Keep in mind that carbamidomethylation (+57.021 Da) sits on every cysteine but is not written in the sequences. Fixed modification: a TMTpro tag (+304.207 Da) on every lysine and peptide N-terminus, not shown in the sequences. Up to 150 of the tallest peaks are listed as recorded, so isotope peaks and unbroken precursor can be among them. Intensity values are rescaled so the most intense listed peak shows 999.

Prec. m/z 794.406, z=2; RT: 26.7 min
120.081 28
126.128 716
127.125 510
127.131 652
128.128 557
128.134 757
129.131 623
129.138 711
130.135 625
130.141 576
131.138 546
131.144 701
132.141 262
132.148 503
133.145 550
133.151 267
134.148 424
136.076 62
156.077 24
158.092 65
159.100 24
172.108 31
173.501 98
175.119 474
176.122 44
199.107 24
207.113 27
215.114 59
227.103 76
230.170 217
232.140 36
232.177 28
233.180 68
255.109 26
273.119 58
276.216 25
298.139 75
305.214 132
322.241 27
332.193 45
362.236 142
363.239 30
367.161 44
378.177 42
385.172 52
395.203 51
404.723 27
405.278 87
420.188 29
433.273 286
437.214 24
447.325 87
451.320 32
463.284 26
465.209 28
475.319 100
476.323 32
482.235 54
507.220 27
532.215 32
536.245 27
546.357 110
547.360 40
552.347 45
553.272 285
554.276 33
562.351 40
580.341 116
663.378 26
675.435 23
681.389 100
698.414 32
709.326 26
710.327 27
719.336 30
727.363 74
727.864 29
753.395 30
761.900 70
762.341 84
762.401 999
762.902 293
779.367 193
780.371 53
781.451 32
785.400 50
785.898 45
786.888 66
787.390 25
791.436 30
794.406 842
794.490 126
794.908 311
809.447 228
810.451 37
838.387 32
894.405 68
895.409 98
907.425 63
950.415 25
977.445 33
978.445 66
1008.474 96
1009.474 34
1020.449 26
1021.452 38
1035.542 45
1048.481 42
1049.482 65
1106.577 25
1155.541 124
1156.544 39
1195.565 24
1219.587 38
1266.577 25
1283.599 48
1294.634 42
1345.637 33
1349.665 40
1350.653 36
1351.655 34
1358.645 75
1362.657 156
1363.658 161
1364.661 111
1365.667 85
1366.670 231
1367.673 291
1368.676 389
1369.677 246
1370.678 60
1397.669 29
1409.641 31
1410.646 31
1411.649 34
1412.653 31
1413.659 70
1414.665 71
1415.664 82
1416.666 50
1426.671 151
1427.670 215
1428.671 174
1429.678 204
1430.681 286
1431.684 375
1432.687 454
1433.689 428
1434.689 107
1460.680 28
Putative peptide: QFTQPEASYGR
Probability: 99%
Chemical formula: C64[13C]7H107N17[15N]2O22 | Calculated monoisotopic mass: 1586.8014 Da | Intensity explained: 60% | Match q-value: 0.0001 | Precursor neutral mass: 1586.797 Da | Residues the ladder does not order: P5-E6
Fragment annotation:
120.08 immonium F
126.13 tag reporter
127.13 tag reporter
127.13 tag reporter
128.13 tag reporter
128.13 tag reporter
129.13 tag reporter
129.14 tag reporter
130.14 tag reporter
130.14 tag reporter
131.14 tag reporter
131.14 tag reporter
132.14 tag reporter
132.15 tag reporter
133.15 tag reporter
133.15 tag reporter
134.15 tag reporter
136.08 immonium Y
158.09 y1-NH3
175.12 y1
176.12 y1 isotope
215.11 y2-NH3
232.14 y2
298.14 internal PEA
305.21 whole tag
378.18 y3-NH3
385.17 internal PEAS
395.20 y3
405.28 a1
433.27 b1
465.21 y4-NH3
482.24 y4
536.25 y5-NH3
552.35 a2
553.27 y5
554.28 y5 isotope
580.34 b2
663.38 b3-H2O
681.39 b3
762.34 y7-NH3
779.37 y7
780.37 y7 isotope
781.45 a4
785.40 precursor-H2O++
785.90 precursor-H2O++ isotope
791.44 b4-H2O
794.41 precursor++
794.91 precursor++ isotope
809.45 b4
810.45 b4 isotope
907.43 y8
1008.47 y9
1009.47 y9 isotope
1035.54 b6
1106.58 b7
1155.54 y10
1156.54 y10 isotope

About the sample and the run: The analysed material came from Rattus norvegicus. Sample details: material: whole brain. The proteins underwent trypsin digestion. Data were collected with HCD fragmentation on Orbitrap Fusion.